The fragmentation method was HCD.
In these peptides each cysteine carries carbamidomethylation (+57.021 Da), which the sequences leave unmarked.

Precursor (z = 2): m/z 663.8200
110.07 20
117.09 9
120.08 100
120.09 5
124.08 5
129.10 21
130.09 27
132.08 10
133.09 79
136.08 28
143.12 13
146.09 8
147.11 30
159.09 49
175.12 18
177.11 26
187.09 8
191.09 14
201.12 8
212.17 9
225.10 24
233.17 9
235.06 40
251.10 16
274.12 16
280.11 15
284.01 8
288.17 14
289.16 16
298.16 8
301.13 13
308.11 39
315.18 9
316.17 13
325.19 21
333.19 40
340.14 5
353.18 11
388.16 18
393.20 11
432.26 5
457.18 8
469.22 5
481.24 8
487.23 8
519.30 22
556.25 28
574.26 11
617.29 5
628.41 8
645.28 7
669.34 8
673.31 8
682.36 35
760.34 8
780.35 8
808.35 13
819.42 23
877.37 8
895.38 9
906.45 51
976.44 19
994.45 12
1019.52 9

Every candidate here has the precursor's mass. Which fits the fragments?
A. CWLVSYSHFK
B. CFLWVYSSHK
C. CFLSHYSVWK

Option C: CFLSHYSVWK. Count of matched b and y ions: 1 for A, 4 for B and 13 for C.

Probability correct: 99%
Explained peaks: y1 = 147.11, y2 = 333.19, y3 = 432.26, y4 = 519.30, y5 = 682.36, y6 = 819.42, y7 = 906.45, y8 = 1019.52, b2 = 308.11, b5 = 645.28, b6 = 808.35, b7 = 895.38, b8 = 994.45, y1-H2O = 129.10, y1-NH3 = 130.09, y2-H2O = 315.18, y2-NH3 = 316.17, b7-H2O = 877.37, b8-H2O = 976.44, a2 = 280.11, a3 = 393.20, a5 = 617.29, a6 = 780.35, int LS = 201.12, int SH = 225.10, int YS = 251.10, int HY = 301.13, int SHY = 388.16, int HYSV = 487.23, Imm-H = 110.07, Imm-F = 120.08, Imm-Y = 136.08, Imm-W = 159.09